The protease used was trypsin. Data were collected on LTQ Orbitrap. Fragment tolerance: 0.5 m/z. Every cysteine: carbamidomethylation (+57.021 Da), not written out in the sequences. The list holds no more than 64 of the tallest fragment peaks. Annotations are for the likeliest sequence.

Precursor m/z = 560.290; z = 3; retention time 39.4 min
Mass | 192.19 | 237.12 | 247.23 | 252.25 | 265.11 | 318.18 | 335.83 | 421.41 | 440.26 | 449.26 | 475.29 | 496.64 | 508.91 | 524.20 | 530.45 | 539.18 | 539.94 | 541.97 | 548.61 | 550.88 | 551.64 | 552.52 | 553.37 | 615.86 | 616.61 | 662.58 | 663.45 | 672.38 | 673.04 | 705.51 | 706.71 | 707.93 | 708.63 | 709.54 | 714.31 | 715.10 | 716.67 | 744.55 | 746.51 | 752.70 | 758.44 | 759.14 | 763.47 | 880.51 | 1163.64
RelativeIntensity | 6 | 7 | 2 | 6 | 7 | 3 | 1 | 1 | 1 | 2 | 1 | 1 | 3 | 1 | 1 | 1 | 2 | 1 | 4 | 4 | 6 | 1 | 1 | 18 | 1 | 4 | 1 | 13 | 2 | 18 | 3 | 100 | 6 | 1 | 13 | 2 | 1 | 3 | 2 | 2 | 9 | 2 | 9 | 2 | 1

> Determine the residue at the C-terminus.
Lysine, symbol K.

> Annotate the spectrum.
y12++ at 707.93 | b12-H2O++ at 705.51 | y10++ at 615.86 | b12++ at 714.31 | y11++ at 672.38 | a7 or b13++ at 763.47 | y13++ at 758.44 | b2 at 265.11 | a2 at 237.12 | y2 at 252.25 | y8++ at 508.91 | b3-H2O at 318.18

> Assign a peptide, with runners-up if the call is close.
YTALVDQEEK[+6.0201]EDVK[+6.0201]
Estimated probability: 0.99
Alternative assignments: none

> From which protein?
ATP synthase peripheral stalk subunit d, mitochondrial (Atp5pd, Q9DCX2), residues 86 to 99.

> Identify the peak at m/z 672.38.
Ion y11++ is the peak at m/z 672.38: the last 11 residues (LVDQEEKEDVK), charge 2+.